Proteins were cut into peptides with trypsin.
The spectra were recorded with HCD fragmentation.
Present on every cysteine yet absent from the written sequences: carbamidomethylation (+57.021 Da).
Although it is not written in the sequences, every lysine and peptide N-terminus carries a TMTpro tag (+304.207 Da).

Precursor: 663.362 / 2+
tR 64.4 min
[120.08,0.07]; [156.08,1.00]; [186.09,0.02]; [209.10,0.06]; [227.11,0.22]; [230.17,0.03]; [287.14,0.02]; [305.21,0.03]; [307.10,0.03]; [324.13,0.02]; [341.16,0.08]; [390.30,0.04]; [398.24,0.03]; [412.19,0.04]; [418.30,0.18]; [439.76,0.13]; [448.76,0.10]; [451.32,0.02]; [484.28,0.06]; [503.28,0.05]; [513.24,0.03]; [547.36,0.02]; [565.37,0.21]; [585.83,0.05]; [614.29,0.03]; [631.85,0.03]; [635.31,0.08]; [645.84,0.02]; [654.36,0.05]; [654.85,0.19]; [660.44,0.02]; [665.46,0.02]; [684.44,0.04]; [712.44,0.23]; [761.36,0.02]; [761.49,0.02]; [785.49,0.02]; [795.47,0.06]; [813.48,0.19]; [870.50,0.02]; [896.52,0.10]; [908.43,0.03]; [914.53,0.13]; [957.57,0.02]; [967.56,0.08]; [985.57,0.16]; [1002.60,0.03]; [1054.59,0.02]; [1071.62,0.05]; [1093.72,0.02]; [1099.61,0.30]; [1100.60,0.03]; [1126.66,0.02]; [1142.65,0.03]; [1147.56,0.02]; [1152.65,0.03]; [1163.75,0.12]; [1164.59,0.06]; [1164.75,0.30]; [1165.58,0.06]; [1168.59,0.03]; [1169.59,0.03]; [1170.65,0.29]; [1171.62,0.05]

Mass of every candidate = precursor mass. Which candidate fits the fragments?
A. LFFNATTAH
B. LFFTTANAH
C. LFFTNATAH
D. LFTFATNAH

Candidate B.

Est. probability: 99%
Ions assigned: 120.08 (F immonium) | 156.08 (y1) | 186.09 (int AN) | 209.10 (y2-H2O) | 227.11 (y2) | 287.14 (int TAN) | 305.21 (whole tag) | 324.13 (y3-NH3) | 341.16 (y3) | 390.30 (a1) | 412.19 (y4) | 418.30 (b1) | 513.24 (y5) | 547.36 (b2-H2O) | 565.37 (b2) | 614.29 (y6) | 654.36 (precursor-H2O 2+) | 654.85 (precursor-NH3 2+) | 684.44 (a3) | 712.44 (b3) | 761.36 (y7) | 785.49 (a4) | 795.47 (b4-H2O) | 813.48 (b4) | 896.52 (b5-H2O) | 908.43 (y8) | 914.53 (b5) | 957.57 (a6) | 967.56 (b6-H2O) | 985.57 (b6) | 1071.62 (a7) | 1099.61 (b7) | 1142.65 (a8) | 1170.65 (b8)